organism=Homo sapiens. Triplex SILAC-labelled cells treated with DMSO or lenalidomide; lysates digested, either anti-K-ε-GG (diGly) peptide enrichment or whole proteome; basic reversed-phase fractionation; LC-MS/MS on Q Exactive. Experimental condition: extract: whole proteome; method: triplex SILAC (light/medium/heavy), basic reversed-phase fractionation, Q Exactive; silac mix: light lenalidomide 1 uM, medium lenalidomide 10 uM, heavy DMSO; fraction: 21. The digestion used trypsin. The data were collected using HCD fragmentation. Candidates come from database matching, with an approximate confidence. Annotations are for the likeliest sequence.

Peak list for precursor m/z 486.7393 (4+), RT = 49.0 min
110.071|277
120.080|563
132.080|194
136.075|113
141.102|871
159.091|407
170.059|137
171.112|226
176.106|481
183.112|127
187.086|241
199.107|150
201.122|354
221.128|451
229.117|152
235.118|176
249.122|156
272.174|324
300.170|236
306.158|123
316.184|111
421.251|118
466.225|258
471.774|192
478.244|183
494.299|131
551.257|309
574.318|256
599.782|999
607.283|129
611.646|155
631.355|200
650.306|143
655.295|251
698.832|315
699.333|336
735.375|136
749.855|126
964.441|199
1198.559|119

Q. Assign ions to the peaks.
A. 110.07 [immonium H] | 120.08 [immonium F] | 159.09 [immonium W] | 171.11 [int. TP-CO] | 199.11 [int. TP] | 221.13 [int. FT-CO] | 235.12 [int. PH] | 249.12 [int. FT] | 272.17 [a2] | 300.17 [b2] | 466.23 [y12^3+] | 478.24 [y4] | 551.26 [y9^2+] | 599.78 [y10^2+] | 607.28 [y5] | 650.31 [y11^2+] | 698.83 [y12^2+] | 699.33 [y12^2+ isotope] | 735.38 [y6] | 964.44 [y8] | 1198.56 [y10]

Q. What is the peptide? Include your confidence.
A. LWFTPTPHNDKEAMTR
Estimated confidence: near certain
Alternatives: n/a